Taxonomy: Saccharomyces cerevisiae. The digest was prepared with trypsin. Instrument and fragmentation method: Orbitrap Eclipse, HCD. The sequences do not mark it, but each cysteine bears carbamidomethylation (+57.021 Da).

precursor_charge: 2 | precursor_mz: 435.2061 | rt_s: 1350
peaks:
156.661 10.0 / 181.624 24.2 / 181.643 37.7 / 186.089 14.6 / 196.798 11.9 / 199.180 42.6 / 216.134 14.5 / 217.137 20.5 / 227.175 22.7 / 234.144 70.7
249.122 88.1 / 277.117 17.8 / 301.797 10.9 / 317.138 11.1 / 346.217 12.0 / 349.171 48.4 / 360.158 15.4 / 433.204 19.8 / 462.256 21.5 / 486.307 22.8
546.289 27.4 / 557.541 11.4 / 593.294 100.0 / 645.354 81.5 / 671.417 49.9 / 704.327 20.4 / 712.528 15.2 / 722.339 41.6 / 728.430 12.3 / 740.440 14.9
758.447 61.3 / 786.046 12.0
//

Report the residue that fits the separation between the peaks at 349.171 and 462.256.
gap=113.085; residue=leucine or isoleucine (L/I); residue mass=113.084

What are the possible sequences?
- FEMIDSK: 99%

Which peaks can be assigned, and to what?
y(2)-H2O 216.13
y(2) 234.14
a(2) 249.12
b(2) 277.12
y(3) 349.17
internal MID 360.16
y(4) 462.26
y(5) 593.29
y(6)-H2O 704.33
y(6) 722.34

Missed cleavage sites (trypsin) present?
Missed cleavages: none.

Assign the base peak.
The ion y(5) gives the peak at m/z 593.294; it corresponds to the last 5 residues (MIDSK), charge 1+.